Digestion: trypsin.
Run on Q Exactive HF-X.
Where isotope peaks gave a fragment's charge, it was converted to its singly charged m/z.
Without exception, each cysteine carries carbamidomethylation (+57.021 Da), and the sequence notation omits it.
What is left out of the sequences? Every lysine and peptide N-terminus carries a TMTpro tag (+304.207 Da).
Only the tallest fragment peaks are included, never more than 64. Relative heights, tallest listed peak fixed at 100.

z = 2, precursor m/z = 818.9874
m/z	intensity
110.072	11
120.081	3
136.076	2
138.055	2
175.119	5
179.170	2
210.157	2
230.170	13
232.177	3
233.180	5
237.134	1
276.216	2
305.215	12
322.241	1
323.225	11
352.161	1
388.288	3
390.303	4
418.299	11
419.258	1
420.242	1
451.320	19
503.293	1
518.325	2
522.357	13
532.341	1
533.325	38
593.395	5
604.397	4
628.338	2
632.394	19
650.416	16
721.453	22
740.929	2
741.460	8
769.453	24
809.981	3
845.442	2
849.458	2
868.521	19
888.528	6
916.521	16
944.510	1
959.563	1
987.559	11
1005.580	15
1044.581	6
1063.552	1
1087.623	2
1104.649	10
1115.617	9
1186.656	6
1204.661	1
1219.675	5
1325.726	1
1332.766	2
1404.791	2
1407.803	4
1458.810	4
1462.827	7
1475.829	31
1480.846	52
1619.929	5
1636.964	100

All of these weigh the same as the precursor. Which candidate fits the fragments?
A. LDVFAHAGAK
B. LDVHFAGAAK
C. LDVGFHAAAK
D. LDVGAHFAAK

The answer is B. Count of matched b and y ions: 13 for A, 19 for B, 13 for C and 13 for D.

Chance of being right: 99%
Matched peaks:
* 110.072 = imm(H)
* 120.081 = imm(F)
* 237.134 = internal-VH
* 305.215 = whole tag
* 352.161 = internal-DVH
* 390.303 = a1
* 418.299 = b1
* 451.320 = y1
* 503.293 = y7++
* 522.357 = y2
* 533.325 = b2
* 593.395 = y3
* 604.397 = a3
* 632.394 = b3
* 650.416 = y4
* 721.453 = y5
* 741.460 = a4
* 769.453 = b4
* 809.981 = precursor-H2O++
* 868.521 = y6
* 888.528 = a5
* 916.521 = b5
* 959.563 = a6
* 987.559 = b6
* 1005.580 = y7
* 1044.581 = b7
* 1087.623 = y8-NH3
* 1104.649 = y8
* 1115.617 = b8
* 1186.656 = b9
* 1219.675 = y9
* 1636.964 = precursor